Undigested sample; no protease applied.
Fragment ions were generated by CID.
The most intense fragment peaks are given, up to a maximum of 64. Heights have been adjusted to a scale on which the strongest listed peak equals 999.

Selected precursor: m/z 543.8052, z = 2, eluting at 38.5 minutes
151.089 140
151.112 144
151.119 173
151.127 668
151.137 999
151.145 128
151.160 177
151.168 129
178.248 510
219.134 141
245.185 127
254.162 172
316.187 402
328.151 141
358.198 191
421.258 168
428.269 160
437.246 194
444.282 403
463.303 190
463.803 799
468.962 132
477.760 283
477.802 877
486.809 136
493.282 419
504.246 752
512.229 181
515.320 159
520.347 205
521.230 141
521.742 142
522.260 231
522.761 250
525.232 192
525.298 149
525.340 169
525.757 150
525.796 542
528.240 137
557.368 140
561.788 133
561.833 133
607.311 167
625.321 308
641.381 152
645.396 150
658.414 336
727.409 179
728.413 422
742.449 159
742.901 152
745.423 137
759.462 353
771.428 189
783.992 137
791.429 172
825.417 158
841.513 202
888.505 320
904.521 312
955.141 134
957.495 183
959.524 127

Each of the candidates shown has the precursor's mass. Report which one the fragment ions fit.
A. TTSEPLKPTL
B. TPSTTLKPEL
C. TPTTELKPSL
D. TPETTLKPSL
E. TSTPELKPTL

D. Compare the matched b and y ions: 1 for A, 3 for B, 7 for C, 10 for D and 1 for E.

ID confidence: firm
Fragment annotation:
493.282 y9²⁺
444.282 y4
316.187 y3
759.462 y7
658.414 y6
888.505 y8
625.321 b6-H2O
771.428 b7
328.151 b3
219.134 y2
557.368 y5